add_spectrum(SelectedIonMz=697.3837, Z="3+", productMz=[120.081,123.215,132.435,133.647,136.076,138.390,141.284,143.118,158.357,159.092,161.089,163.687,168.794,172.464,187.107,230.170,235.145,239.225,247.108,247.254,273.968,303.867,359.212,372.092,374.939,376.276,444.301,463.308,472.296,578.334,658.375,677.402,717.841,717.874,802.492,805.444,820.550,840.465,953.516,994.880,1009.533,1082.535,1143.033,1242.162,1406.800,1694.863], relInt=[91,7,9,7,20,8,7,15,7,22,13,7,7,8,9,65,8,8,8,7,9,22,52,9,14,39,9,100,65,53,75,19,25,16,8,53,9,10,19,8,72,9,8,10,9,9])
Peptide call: [TMT6plex]-EIWFFGLQYVDSK[TMT6plex] - 99%
Bond coverage: 10 of 12; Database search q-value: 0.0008; Observed mass: 2089.129 Da; Order not shown by the fragments: F5-G6, L7-Q8
Explained peaks: 376.276 [y1] | 463.308 [y2] | 578.334 [y3] | 677.402 [y4] | 840.465 [y5] | 359.212 [b1] | 472.296 [b2] | 658.375 [b3] | 805.444 [b4] | 1009.533 [b6] | 444.301 [a2] | 120.081 [immonium F] | 136.076 [immonium Y] | 159.092 [immonium W] | 230.170 [cleaved tag]

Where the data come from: Enzyme used for proteolysis: trypsin. Mass spectrometer: Q Exactive HF. Peaks come from MaxQuant's processed lists, in which most multiply charged fragments are given as 1+.